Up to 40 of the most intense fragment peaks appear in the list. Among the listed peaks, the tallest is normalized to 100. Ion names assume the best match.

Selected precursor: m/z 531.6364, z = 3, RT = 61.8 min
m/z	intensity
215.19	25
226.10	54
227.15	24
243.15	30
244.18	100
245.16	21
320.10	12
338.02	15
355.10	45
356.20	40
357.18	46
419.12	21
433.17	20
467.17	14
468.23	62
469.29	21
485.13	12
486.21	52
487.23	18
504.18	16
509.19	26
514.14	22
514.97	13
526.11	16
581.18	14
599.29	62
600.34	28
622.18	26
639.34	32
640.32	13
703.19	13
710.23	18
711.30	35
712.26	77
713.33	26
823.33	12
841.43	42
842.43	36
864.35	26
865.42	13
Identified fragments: y2-H2O 226.10, y2 244.18, y3 357.18, y4 486.21, y4 isotope 487.23, b5-NH3 509.19, b5 526.11, y5 599.29, y5 isotope 600.34, b6-NH3 622.18, b6 639.34, b6 isotope 640.32, y12 2+ 711.30, y6 712.26, y6 isotope 713.33, y7 841.43, b8-NH3 864.35, b8-NH3 isotope 865.42
Sequence: GNPQELIELLELPK (99%)
Chemical formula: C72H121N17O23
Mass error: +3.3 ppm
Matched intensity: 58%
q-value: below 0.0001
Protein match: FMN reductase [NAD(P)H] (nfrA2, P94424)
Location: 140-153
Protein's organism: Bacillus subtilis
Neutral mass: 1591.887 Da

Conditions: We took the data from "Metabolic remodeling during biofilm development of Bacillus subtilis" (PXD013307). The sample derives from Bacillus subtilis subsp. subtilis NCIB 3610 = ATCC 6051 = DSM 10. Sample conditions: strain: NCIB 3610; material: pellicle biofilm cells; time: 28 h. Digestion of the proteins employed trypsin. Fragmentation technique: HCD. Fragment m/z values are accurate only to about 0.5.